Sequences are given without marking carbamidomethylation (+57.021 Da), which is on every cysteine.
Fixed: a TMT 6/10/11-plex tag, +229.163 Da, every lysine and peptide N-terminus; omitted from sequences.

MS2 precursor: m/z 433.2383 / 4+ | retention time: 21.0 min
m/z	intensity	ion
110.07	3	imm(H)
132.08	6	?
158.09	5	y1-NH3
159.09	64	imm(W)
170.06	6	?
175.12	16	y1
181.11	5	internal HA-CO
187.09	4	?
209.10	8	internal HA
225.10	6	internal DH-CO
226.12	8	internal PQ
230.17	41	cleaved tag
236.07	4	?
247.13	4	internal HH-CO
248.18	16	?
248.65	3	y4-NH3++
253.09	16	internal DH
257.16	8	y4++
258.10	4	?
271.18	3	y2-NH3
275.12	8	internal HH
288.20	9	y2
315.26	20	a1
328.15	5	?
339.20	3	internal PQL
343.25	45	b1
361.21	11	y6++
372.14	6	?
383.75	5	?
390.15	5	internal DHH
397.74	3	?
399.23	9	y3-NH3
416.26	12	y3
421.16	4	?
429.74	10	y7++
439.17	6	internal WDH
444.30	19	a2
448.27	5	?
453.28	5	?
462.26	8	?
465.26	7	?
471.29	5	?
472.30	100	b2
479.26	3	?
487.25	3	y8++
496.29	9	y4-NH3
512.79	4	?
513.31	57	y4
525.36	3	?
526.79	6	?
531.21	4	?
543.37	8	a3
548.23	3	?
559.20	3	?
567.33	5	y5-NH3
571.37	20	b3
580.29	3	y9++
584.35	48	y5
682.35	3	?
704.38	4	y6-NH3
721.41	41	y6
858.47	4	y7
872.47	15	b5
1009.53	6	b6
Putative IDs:
- IEVWDHHAPQLR - 0.99
Elemental formula: C76[13C]4H121N22[15N]O20 | Precursor mass error: -1.3 ppm | Share of listed intensity explained: 84% | Bond coverage: 11 of 11 | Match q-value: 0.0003 | Precursor neutral mass: 1728.924 Da | Stretches of unproven order: none

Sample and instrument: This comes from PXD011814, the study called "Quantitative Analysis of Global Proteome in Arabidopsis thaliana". Sample organism: Arabidopsis thaliana. Experimental condition: material: seedling. Enzymatic digestion was performed using trypsin. For these measurements the instrument was Q Exactive and fragmentation was done by HCD.